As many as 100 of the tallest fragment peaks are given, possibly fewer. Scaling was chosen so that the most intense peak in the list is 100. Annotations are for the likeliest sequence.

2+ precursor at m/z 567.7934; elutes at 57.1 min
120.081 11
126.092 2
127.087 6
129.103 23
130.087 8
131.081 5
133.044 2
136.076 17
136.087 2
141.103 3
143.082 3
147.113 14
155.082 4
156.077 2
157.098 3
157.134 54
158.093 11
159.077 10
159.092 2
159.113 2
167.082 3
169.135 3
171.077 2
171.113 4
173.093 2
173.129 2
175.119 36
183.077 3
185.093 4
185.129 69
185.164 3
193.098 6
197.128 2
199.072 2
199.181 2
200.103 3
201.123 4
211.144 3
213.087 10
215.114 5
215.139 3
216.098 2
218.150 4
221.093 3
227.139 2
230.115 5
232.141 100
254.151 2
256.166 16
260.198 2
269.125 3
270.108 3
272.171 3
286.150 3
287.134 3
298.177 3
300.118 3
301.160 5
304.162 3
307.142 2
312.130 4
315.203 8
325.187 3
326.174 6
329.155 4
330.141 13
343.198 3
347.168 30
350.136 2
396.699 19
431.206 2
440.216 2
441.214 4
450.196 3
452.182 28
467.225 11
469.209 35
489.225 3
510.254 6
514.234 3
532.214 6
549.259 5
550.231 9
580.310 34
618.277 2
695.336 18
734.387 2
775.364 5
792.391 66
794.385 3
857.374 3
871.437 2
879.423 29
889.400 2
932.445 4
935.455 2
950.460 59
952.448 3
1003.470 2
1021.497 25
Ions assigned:
- b2, 185.13
- y6, 792.39
- y8, 950.46
- a2, 157.13
- y1, 175.12
- y4, 580.31
- y7, 879.42
- y9, 1021.50
- y6 2+, 396.70
- y5, 695.34
- Y immonium, 136.08
- b3, 256.17
- y3, 467.23
- y1-NH3, 158.09
- internal-PD, 213.09
- internal-AS, 159.08
- a4, 315.20
- internal-PDI, 326.17
- internal-AAS, 230.12
- y6-NH3, 775.36
- internal-AS-CO, 131.08
- y8-H2O, 932.45
- internal-SP, 185.09
- internal-AA, 143.08
- b4, 343.20
- b4-H2O, 325.19
- internal-SP-CO, 157.10
- y3-NH3, 450.20
- internal-SPD, 300.12
- y2, 304.16
- internal-SP-H2O, 167.08
- y2-H2O, 286.15
- y2-NH3, 287.13
- y7-H2O 2+, 431.21
- y7 2+, 440.22
- internal-PDIYE, 618.28
Likeliest peptide: LAASPDIYER
Confidence: 99%
PTMs: none; Precursor mass error: +0.5 ppm; Intensity explained: 56%; Cleavages seen: 9 of 9; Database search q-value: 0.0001; Source protein: DNA replication licensing factor MCM5 (A0A8R2DJY0); Taxon: Bombyx mori; Measured neutral mass: 1133.572 Da

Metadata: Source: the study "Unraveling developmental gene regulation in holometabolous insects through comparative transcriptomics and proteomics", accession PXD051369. Sampled organism(s): Bombyx mori. Experimental condition: material: whole animal; time: egg, freshly laid (white); stage: egg. Proteins were digested with trypsin. Measured on Orbitrap Exploris 480 (HCD).